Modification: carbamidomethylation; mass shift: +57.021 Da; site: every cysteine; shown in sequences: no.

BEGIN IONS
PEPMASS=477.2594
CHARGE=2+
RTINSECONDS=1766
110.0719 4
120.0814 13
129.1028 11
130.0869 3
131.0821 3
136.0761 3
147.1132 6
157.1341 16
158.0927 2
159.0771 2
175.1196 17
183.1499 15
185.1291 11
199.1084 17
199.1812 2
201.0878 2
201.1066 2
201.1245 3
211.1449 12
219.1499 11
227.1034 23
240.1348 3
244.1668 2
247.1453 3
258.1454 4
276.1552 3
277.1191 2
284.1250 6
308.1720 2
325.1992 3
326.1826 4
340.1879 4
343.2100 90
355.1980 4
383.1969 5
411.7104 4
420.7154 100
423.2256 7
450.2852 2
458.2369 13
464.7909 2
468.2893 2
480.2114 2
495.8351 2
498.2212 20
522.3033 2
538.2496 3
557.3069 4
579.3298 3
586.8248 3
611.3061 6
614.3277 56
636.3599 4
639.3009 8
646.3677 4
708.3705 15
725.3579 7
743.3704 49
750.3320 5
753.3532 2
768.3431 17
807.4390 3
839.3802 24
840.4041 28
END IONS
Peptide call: LPEGVDPAR
ID confidence: near certain, 99%
Next best: none close
Calculated mass: 952.4978 Da
Error: +6.8 ppm
Explained intensity: 64%
Bond coverage: 7 of 8
From protein: Villin-like protein (VILL, O15195)
Assigned peaks: y(8)++ (420.7154), y(3) (343.2100), y(6) (614.3277), y(7) (743.3704), int. PE (227.1034), int. PEGVD (498.2212), int. PE-CO (199.1084), y(1) (175.1196), a(2) (183.1499), y(4) (458.2369), b(2) (211.1449), y(7)-H2O (725.3579), int. PEG (284.1250), b(6) (611.3061), int. PEGV (383.1969), y(8)-H2O++ (411.7104), b(3) (340.1879), y(3)-NH3 (326.1826), y(5) (557.3069), y(3)-H2O (325.1992), y(1)-NH3 (158.0927)

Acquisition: Sample organism: Homo sapiens. Fragmentation: HCD.